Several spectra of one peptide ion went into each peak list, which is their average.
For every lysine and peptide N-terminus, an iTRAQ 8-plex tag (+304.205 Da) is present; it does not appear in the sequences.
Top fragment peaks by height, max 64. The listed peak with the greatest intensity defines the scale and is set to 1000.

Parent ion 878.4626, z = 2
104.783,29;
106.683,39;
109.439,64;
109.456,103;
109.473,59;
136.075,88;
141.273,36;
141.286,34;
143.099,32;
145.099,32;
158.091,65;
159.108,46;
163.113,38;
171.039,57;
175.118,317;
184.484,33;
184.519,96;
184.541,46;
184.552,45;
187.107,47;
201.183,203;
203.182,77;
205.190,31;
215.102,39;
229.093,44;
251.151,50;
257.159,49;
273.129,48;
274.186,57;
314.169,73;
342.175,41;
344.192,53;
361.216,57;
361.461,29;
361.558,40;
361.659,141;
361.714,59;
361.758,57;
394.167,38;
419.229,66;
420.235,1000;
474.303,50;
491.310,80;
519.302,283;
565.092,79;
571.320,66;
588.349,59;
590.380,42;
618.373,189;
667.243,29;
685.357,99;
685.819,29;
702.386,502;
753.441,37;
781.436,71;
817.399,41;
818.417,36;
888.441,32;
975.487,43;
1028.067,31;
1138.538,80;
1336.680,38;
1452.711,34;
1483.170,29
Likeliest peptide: DVVYSADNNLSVR (firm, 99%)
Modifications: only the fixed ones
Explained intensity: 64%
Bonds covered: 12 of 12
Protein match: Probable carboxylesterase 12 (CXE12, Q9SMN0)
Residues: 44-56
Protein's organism: Arabidopsis thaliana
Marked peaks:
y1 175.118
y2 274.186
y3 361.216
y4 474.303
y5 588.349
y6 702.386
y7 817.399
y8 888.441
y9 975.487
y10 1138.538
y12 1336.680
b1 420.235
b2 519.302
b3 618.373
b4 781.436
y1-NH3 158.091
y2-NH3 257.159
y3-NH3 344.192
y5-NH3 571.320
y6-NH3 685.357
a2 491.310
a3 590.380
a4 753.441
internal-SV 187.107
internal-NN 229.093
internal-NNL 342.175
imm. Y 136.075

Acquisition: The sample under study is from Arabidopsis thaliana. Peptide fragmentation: HCD.